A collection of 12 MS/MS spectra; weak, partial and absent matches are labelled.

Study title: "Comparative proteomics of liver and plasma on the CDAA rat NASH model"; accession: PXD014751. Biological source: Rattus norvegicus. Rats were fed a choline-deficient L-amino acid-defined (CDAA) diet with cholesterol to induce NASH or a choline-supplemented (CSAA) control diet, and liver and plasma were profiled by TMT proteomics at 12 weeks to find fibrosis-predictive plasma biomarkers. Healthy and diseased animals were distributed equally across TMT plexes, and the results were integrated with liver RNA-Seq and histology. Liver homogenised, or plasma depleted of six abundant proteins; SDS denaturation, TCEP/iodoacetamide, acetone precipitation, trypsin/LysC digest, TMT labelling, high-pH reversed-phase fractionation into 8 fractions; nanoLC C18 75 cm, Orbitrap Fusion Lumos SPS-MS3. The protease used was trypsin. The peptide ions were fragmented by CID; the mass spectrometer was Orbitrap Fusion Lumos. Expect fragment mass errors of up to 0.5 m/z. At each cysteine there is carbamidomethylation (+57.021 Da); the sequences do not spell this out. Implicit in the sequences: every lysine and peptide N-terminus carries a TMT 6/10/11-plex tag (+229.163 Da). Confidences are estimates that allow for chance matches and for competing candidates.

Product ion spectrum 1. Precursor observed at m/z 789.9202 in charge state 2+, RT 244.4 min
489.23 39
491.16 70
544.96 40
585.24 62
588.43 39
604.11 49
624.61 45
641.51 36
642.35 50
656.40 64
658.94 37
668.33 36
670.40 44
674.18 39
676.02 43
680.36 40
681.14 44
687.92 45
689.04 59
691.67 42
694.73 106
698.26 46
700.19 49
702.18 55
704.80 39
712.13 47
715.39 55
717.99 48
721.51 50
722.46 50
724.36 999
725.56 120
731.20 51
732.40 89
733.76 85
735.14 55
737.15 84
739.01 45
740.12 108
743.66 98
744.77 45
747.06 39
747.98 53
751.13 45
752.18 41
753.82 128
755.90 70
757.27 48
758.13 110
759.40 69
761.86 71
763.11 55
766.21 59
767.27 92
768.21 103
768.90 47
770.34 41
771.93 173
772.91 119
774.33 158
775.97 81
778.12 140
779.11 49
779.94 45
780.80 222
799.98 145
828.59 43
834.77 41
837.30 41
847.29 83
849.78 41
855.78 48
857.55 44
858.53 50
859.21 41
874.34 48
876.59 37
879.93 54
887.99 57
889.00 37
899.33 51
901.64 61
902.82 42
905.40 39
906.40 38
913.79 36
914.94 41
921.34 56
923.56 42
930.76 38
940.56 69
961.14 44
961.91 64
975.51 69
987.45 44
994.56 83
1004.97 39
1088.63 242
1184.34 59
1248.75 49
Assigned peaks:
491.16 y4
994.56 y9
656.40 b4
828.59 b6 +GD
975.51 b7 +F
1088.63 b8 +I
1248.75 b9 +C
905.40 y8-H2O
780.80 precursor-H2O 2+
Candidates:
* LLEAGDFICQAL (moderate)
Precursor neutral mass: 1577.826 Da

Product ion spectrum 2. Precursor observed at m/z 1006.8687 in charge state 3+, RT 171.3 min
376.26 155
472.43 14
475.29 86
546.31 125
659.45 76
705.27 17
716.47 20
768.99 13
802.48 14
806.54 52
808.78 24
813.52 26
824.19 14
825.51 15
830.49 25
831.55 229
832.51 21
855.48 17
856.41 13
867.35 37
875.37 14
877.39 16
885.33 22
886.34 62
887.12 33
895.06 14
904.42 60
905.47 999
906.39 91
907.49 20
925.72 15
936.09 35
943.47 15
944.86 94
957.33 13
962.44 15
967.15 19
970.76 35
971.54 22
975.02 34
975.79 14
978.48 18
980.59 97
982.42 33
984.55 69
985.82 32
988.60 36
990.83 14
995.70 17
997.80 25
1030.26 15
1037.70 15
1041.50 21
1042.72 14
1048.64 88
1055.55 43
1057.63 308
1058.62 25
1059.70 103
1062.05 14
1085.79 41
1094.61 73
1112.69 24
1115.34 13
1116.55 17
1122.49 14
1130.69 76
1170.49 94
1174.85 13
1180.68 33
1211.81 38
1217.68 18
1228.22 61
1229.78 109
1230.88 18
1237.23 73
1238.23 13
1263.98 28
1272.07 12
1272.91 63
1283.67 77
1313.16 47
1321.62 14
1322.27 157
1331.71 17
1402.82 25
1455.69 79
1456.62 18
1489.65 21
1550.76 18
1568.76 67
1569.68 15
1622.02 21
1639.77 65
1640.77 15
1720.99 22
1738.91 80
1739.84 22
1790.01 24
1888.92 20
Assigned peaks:
376.26 y1 +K
546.31 y3 +AV
659.45 y4 +L
831.55 y6 +N(deam)G
1059.70 y8 +DL
1130.69 y9 +A
1229.78 y10 +V
1057.63 y20 2+
806.54 b6
905.47 b7 +V
1402.82 b12
1489.65 b13 +S
1790.01 b17
1888.92 b18 +V
944.86 b18 2+
980.59 b19 2+ +A
1094.61 b21 2+ +DL
1180.68 b23 2+ +N(deam)G
1237.23 b24 2+ +L
1322.27 b26 2+ +AV
813.52 y6-H2O
1112.69 y9-H2O
1211.81 y10-H2O
1048.64 y20-H2O 2+
984.55 b8-H2O
936.09 b18-H2O 2+
1228.22 b24-H2O 2+
1313.16 b26-H2O 2+
475.29 b3 or y2
832.51 y6 13C
906.39 b7 13C
1230.88 y10 13C
Candidates:
* GTSTETVPNTNASGGSVVADLN(deam)GLAVK (high)
Intensity explained: 65%
Species: Rattus norvegicus
Precursor neutral mass: 3017.584 Da

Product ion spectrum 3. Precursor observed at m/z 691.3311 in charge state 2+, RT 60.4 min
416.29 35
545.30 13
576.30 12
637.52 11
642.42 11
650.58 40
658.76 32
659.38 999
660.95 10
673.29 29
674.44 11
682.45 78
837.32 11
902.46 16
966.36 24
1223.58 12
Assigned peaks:
966.36 y9
416.29 b2 +AD
545.30 b3 +E
682.45 precursor-H2O 2+
Candidates:
* ADESVGTM(ox)GNR (low)
Precursor neutral mass: 1380.648 Da

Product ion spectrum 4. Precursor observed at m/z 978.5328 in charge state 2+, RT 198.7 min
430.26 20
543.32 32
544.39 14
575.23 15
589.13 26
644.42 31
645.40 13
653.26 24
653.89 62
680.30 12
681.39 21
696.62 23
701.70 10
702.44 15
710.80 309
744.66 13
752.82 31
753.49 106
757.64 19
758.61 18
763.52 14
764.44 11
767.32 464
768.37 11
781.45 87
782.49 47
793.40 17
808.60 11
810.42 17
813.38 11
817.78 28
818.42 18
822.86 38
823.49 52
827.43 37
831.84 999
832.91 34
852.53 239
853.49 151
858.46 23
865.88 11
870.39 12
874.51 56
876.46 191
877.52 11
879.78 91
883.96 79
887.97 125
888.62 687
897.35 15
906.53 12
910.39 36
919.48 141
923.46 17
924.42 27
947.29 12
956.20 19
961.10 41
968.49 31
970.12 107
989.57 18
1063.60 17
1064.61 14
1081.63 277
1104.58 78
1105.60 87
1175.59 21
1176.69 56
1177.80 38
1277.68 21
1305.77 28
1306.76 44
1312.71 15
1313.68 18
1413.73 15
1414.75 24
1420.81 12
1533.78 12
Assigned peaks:
1104.58 y9
1175.59 y10 +A
430.26 b2 +SL
543.32 b3 +I
644.42 b4 +T
781.45 b5 +H
852.53 b6 +A
1176.69 b9 +PNL
1305.77 b10 +E
710.80 b11 2+ +N
767.32 b12 2+ +I
831.84 b13 2+ +E
887.97 b14 2+ +L
876.46 y7-NH3
753.49 a5
1277.68 a10
544.39 b3 13C
645.40 b4 13C
782.49 b5 13C
853.49 b6 13C
877.52 y7-NH3 13C
1177.80 b9 13C
Candidates:
* SLITHAPNLENIELY (very high)
Intensity explained: 55%
Species: Rattus norvegicus
Precursor neutral mass: 1955.051 Da
Specificity: one end was not made by the enzyme

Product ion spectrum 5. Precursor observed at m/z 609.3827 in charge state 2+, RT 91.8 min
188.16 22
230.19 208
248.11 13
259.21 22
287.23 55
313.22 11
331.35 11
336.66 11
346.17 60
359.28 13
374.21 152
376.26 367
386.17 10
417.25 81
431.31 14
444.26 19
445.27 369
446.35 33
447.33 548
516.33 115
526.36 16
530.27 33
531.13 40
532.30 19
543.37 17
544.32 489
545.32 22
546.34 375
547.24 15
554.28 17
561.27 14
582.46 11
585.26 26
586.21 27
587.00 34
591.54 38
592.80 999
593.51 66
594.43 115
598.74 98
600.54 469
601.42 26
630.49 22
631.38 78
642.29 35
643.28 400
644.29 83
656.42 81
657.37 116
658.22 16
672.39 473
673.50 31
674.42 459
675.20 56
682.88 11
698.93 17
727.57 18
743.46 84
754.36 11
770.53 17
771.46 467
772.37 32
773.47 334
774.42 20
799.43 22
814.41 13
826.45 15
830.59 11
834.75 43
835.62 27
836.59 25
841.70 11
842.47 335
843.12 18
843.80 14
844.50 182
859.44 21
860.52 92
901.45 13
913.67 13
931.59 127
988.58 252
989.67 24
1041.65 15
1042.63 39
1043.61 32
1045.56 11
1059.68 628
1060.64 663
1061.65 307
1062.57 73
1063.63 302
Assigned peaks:
376.26 y1 +K
447.33 y2 +A
546.34 y3 +V
674.42 y4 +Q
773.47 y5 +V
844.50 y6 +A
931.59 y7 +S
287.23 b1 +G
374.21 b2 +S
445.27 b3 +A
544.32 b4 +V
672.39 b5 +Q
771.46 b6 +V
842.47 b7 +A
656.42 y4-H2O
657.37 y4-NH3
259.21 a1
346.17 a2
417.25 a3
516.33 a4
743.46 a6
600.54 precursor-H2O 2+
446.35 b3 13C
545.32 b4 13C
547.24 y3 13C
658.22 y4-NH3 13C
673.50 b5 13C
772.37 b6 13C
774.42 y5 13C
Candidates:
* GSAVQVAK (very high)
Intensity explained: 53%
Precursor neutral mass: 1216.751 Da
Specificity: one end was not made by the enzyme

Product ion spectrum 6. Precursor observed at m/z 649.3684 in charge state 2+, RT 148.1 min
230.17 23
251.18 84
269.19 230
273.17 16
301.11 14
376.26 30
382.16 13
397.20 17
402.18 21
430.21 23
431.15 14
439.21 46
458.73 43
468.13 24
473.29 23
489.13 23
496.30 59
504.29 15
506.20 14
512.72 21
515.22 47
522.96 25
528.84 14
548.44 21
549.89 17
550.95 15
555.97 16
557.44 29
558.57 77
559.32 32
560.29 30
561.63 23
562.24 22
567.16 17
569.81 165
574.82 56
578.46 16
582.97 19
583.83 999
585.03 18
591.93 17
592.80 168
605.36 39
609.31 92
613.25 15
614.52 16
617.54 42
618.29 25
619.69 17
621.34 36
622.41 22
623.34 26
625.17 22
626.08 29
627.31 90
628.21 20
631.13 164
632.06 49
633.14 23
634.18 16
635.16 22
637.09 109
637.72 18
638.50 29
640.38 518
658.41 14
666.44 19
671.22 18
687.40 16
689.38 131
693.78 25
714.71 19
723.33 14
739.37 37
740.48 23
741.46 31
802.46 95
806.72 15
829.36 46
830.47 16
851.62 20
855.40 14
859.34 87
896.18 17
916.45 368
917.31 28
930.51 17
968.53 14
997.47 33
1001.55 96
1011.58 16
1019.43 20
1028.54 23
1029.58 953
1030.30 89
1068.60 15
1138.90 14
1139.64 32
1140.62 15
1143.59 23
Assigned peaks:
269.19 y2 +HL
439.21 y4 +GI
496.30 y5 +G
609.31 y6 +L
997.47 y10
402.18 b2 +AT
473.29 b3 +A
560.29 b4 +S
689.38 b5 +E
802.46 b6 +L
859.34 b7 +G
916.45 b8 +G
1029.58 b9 +I
583.83 b10 2+ +H
251.18 y2-H2O
1001.55 a9
640.38 precursor-H2O 2+
917.31 b8 13C
Candidates:
* ATASELGGIHL (very high)
Intensity explained: 60%
Species: Rattus norvegicus
Precursor neutral mass: 1296.722 Da
Specificity: one end was not made by the enzyme

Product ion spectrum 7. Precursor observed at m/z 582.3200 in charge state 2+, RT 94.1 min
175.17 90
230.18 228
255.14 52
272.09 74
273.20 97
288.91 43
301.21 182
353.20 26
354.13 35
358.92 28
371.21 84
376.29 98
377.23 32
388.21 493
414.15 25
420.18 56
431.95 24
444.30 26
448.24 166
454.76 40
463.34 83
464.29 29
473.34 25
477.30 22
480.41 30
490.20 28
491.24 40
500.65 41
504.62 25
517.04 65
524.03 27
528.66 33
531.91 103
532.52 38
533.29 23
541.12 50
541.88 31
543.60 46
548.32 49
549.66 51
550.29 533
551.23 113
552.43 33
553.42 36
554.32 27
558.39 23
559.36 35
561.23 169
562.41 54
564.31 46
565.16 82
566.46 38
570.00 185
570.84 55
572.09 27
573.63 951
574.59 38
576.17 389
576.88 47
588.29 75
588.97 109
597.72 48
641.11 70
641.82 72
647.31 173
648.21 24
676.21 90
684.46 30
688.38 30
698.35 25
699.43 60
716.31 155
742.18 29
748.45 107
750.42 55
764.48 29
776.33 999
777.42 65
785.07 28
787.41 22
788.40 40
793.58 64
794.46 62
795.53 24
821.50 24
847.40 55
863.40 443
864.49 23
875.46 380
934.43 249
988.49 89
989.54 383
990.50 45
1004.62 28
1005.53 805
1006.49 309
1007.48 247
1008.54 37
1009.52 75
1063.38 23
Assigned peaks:
175.17 y1 +R
388.21 y3 +VN
588.29 y5 +AE
716.31 y6 +Q
863.40 y7 +F
301.21 b1 +A
448.24 b2 +F
576.17 b3 +Q
647.31 b4 +A
776.33 b5 +E
875.46 b6 +V
989.54 b7 +N
272.09 y2-NH3
371.21 y3-NH3
698.35 y6-H2O
558.39 b3-H2O
559.36 b3-NH3
273.20 a1
420.18 a2
548.32 a3
573.63 precursor-H2O 2+
648.21 b4 13C
777.42 b5 13C
864.49 y7 13C
990.50 b7 13C
Candidates:
* AFQAEVNR (very high)
Intensity explained: 48%
Species: Rattus norvegicus
Precursor neutral mass: 1162.625 Da
Specificity: one end was not made by the enzyme

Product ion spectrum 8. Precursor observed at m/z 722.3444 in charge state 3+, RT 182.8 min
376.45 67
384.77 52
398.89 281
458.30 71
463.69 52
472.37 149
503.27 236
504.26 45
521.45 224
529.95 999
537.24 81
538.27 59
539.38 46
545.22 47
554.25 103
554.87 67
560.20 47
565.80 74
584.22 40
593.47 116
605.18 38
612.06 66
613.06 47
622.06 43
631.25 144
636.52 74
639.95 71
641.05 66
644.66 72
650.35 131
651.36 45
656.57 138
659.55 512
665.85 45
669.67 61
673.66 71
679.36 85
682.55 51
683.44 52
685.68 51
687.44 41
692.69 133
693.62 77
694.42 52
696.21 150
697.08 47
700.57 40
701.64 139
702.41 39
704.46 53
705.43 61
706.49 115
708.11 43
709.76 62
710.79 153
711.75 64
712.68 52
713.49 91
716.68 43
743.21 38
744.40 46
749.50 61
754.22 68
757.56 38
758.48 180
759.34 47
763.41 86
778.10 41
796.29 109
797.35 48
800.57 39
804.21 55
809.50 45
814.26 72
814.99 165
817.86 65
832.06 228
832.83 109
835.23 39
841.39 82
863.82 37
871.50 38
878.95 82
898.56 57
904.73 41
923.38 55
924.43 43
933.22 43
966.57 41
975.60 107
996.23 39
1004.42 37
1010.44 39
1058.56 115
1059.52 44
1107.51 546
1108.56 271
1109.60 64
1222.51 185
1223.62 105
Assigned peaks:
503.27 y4
650.35 y5 +F
763.41 y6 +L
923.38 y7 +C
1010.44 y8 +S
1107.51 y9 +P
554.25 y9 2+
1222.51 y10 +D
659.55 b4
398.89 b5 2+ +H
472.37 b6 2+ +F
1058.56 b7 +D
529.95 b7 2+
758.48 b11 2+
832.06 b12 2+ +F
504.26 y4 13C
651.36 y5 13C
1059.52 b7 13C
1108.56 y9 13C
1223.62 y10 13C
Candidates:
* APFNHFDPSCLFPACR (very high)
Intensity explained: 44%
Species: Rattus norvegicus
Precursor neutral mass: 2164.011 Da
Specificity: one end was not made by the enzyme

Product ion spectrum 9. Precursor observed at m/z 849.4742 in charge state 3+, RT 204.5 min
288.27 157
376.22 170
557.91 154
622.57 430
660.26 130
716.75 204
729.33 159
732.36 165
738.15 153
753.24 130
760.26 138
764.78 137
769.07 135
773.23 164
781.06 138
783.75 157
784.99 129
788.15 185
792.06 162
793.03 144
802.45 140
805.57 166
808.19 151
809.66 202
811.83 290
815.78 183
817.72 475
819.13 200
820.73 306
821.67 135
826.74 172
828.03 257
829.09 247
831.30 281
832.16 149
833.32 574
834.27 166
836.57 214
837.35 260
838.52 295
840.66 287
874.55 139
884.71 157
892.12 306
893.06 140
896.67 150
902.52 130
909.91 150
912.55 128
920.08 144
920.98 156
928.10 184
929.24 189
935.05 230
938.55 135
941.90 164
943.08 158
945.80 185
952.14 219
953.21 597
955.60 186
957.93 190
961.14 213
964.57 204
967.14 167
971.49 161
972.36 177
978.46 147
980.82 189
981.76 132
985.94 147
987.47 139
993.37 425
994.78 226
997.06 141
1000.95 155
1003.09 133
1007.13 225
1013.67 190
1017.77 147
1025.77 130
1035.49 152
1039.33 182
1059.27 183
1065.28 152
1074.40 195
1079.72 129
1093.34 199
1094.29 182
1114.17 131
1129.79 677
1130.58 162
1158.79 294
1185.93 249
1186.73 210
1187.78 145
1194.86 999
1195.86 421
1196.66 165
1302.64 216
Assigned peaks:
288.27 y2 +IR
902.52 y5 +KQE
622.57 y8 2+ +EVL
836.57 y12 2+
994.78 y15 2+ +ANM
1059.27 y16 2+ +E
874.55 b6
1074.40 b8 +SL
1302.64 b10 +LD
1065.28 b15 2+
1129.79 b16 2+ +E
Candidates:
* AQEANMSLLDEVLKQEIR as its M+1 isotope (high)
Intensity explained: 13%
Species: Rattus norvegicus
Precursor neutral mass: 2545.401 Da (M+1 peak)

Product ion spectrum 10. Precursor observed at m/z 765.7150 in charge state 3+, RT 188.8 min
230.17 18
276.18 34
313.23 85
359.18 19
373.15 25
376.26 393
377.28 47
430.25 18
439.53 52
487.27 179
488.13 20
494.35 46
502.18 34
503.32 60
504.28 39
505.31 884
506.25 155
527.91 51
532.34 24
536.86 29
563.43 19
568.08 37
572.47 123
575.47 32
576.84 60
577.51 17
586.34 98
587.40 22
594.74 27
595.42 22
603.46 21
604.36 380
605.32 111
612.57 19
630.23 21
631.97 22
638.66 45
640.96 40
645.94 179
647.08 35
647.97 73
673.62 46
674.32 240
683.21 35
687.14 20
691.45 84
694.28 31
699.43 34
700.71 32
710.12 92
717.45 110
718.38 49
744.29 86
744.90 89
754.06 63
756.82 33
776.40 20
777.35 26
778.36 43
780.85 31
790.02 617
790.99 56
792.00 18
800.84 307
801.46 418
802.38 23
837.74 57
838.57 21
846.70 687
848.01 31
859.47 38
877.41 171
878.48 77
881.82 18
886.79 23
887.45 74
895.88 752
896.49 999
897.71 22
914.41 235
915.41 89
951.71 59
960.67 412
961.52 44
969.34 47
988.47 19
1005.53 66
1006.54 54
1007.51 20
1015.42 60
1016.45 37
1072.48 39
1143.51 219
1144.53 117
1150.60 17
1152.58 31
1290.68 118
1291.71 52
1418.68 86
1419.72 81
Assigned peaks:
376.26 y1 +K
505.31 y2 +E
604.36 y3 +V
717.45 y4 +L
877.41 y5 +C
1005.53 y6 +Q
1152.58 y7 +F
576.84 y7 2+
640.96 y9 2+ +GA
691.45 y10 2+ +T
801.46 y12 2+ +GY
359.18 b1 +E
694.28 b4 +GYN(deam)
914.41 b6 +GY
1015.42 b7 +T
1072.48 b8 +G
536.86 b8 2+
1143.51 b9 +A
572.47 b9 2+
1290.68 b10 +F
645.94 b10 2+
1418.68 b11 +Q
710.12 b11 2+
790.02 b12 2+ +C
846.70 b13 2+ +L
895.88 b14 2+ +V
960.67 b15 2+ +E
487.27 y2-H2O
586.34 y3-H2O
699.43 y4-H2O
780.85 b12-H2O 2+
377.28 y1 13C
488.13 y2-H2O 13C
506.25 y2 13C
605.32 y3 13C
718.38 y4 13C
878.48 y5 13C
915.41 b6 13C
1006.54 y6 13C
1016.45 b7 13C
1144.53 b9 13C
1291.71 b10 13C
1419.72 b11 13C
Candidates:
* EGYN(deam)GYTGAFQCLVEK (high)
Intensity explained: 68%
Precursor neutral mass: 2294.123 Da

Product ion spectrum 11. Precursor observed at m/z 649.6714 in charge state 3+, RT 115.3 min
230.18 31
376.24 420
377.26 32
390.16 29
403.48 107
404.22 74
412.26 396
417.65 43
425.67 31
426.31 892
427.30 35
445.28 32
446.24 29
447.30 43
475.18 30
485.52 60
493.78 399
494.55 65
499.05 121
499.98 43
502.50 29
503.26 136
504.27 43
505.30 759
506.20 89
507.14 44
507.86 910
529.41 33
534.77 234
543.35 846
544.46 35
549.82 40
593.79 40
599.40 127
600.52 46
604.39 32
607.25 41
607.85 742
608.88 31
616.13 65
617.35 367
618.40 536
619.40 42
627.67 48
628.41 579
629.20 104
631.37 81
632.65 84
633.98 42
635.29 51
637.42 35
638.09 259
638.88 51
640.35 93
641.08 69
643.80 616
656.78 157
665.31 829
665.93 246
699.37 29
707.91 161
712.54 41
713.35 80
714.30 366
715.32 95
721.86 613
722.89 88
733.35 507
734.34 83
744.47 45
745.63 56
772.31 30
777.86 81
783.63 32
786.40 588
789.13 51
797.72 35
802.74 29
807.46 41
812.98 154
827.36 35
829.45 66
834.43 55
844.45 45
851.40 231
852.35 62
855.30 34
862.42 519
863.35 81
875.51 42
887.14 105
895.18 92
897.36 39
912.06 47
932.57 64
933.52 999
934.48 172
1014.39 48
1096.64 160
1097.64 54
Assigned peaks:
376.24 y1 +K
505.30 y2 +E
618.40 y3 +L
733.35 y4 +D
862.42 y5 +E
933.52 y6 +A
1096.64 y7 +Y
617.35 y8 2+ +H
390.16 b1 +C
503.26 b2 +I
714.30 b4 +PN
851.40 b5 +H
426.31 b5 2+
1014.39 b6 +Y
507.86 b6 2+
543.35 b7 2+ +A
607.85 b8 2+ +E
665.31 b9 2+ +D
721.86 b10 2+ +L
786.40 b11 2+ +E
844.45 y5-H2O
834.43 b5-NH3
534.77 b7-NH3 2+ or b7-H2O 2+
656.78 b9-NH3 2+ or b9-H2O 2+
777.86 b11-NH3 2+ or b11-H2O 2+
643.80 precursor-H2O 3+
377.26 y1 13C
504.27 b2 13C
506.20 y2 13C
619.40 y3 13C
715.32 b4 13C
734.34 y4 13C
852.35 b5 13C
863.35 y5 13C
934.48 y6 13C
1097.64 y7 13C
Candidates:
* CIPNHYAEDLEK (very high)
Intensity explained: 70%
Species: Rattus norvegicus
Precursor neutral mass: 1945.992 Da
Specificity: one end was not made by the enzyme

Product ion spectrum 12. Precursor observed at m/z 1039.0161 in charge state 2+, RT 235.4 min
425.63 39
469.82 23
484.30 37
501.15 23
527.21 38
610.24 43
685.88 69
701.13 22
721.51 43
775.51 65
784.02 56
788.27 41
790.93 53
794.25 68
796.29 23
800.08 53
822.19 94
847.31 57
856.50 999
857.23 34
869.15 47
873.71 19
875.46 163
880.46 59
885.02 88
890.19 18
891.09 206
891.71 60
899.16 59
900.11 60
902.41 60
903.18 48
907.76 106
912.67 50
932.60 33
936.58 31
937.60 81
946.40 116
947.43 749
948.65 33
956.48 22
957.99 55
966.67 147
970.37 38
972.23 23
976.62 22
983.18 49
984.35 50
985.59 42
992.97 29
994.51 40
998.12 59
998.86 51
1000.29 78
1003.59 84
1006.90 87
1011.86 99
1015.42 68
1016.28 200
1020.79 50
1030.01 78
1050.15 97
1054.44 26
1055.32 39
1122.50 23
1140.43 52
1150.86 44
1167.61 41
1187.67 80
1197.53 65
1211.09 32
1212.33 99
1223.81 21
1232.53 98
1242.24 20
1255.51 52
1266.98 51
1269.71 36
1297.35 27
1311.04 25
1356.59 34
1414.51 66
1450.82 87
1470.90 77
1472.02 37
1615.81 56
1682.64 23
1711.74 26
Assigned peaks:
880.46 y8
1356.59 y12
721.51 b5
937.60 b7 +TD
1470.90 b12
775.51 y7-H2O
1472.02 b12 13C
Candidates:
* AVTGYTDPYSGEQISLF (high)
Intensity explained: 6%
Species: Rattus norvegicus
Precursor neutral mass: 2076.018 Da
Specificity: one end was not made by the enzyme